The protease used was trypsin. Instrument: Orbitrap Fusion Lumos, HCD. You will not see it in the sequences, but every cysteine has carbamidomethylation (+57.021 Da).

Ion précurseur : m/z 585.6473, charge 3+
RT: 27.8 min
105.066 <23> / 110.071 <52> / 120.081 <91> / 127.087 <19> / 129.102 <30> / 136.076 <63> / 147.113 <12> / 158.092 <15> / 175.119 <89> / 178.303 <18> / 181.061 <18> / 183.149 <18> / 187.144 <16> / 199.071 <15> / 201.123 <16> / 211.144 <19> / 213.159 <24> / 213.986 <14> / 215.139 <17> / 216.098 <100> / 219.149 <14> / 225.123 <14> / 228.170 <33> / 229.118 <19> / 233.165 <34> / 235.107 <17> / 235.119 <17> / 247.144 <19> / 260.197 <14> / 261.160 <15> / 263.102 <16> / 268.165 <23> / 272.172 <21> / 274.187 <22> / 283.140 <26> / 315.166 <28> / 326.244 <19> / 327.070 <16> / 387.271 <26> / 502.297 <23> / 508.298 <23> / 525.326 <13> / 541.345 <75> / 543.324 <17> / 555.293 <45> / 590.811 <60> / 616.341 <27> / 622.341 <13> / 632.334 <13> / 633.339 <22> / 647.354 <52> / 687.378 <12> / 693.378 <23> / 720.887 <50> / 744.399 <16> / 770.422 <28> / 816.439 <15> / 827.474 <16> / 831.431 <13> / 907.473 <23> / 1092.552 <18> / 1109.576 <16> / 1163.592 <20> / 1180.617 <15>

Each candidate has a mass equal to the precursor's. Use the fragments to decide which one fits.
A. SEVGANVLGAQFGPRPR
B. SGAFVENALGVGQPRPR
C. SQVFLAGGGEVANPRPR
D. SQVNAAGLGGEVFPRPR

Final answer: C, SQVFLAGGGEVANPRPR.

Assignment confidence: confident, 99%
Peaks accounted for: 175.119 y1 | 272.172 y2 | 525.326 y4 | 1109.576 y11 | 555.293 y11²⁺ | 1180.617 y12 | 590.811 y12²⁺ | 647.354 y13²⁺ | 720.887 y14²⁺ | 770.422 y15²⁺ | 216.098 b2 | 315.166 b3 | 158.092 y1-NH3 | 508.298 y4-NH3 | 622.341 y5-NH3 | 693.378 y6-NH3 | 1092.552 y11-NH3 | 1163.592 y12-NH3 | 199.071 b2-NH3 | 201.123 internal EV-CO | 219.149 internal VF-CO | 229.118 internal EV | 233.165 internal FL-CO | 247.144 internal VF | 261.160 internal FL | 283.140 internal ANP | 120.081 Imm-F